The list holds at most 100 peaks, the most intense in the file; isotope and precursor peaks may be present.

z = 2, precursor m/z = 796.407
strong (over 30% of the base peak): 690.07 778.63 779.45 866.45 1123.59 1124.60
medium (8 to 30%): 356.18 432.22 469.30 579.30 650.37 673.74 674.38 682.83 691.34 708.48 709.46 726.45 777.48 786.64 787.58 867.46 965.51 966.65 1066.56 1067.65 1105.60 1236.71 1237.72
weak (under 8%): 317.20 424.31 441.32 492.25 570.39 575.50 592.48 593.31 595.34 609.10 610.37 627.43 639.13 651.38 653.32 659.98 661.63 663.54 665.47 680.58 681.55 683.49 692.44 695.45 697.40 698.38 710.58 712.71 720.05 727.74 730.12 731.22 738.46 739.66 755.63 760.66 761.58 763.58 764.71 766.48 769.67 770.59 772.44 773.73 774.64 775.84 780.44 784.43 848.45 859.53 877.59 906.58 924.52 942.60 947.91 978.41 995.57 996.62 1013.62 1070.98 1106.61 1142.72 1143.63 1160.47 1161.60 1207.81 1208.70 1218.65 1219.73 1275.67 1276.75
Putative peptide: LNQIGTVSEAFDAAR (confidence 99%)
Calculated monoisotopic mass: 1590.8002 Da; Explained intensity: 63%; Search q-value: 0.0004; Neutral mass: 1590.799 Da; Order not shown by the fragments: L1-N2, A13-R15
Interpreted peaks: 317.20 is y3, 356.18 is b3, 432.22 is y4, 441.32 is a4, 469.30 is b4, 579.30 is y5, 610.37 is b6-NH3, 627.43 is b6, 650.37 is y6, 651.38 is y6 13C, 682.83 is y13 2+, 708.48 is b7-H2O, 709.46 is b7-NH3, 710.58 is b7-NH3 13C, 726.45 is b7, 779.45 is y7, 780.44 is y7 13C, 787.58 is p-H2O 2+, 848.45 is y8-H2O, 866.45 is y8, 867.46 is y8 13C, 924.52 is b9-H2O, 942.60 is b9, 965.51 is y9, 966.65 is y9 13C, 995.57 is b10-H2O, 1013.62 is b10, 1066.56 is y10, 1067.65 is y10 13C, 1105.60 is y11-H2O, 1123.59 is y11, 1124.60 is y11 13C, 1142.72 is b11-H2O, 1218.65 is y12-H2O, 1236.71 is y12, 1237.72 is y12 13C, 1275.67 is b12, 1276.75 is b12 13C

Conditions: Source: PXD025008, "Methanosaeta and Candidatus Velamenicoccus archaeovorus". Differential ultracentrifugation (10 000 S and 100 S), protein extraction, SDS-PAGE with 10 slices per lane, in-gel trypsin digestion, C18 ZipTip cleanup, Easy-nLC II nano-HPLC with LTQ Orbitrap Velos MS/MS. Recorded for this sample: run type: fraction series; organism: Methanosaeta and Candidatus Velamenicoccus archaeovorus (enrichment culture); material: cells; medium: methanogenic medium with limonene as carbon source; fraction: gel slice 10. Digestion enzyme: trypsin. Measured on LTQ Orbitrap Velos (CID). The fragment scans are low resolution (about ±0.5 m/z).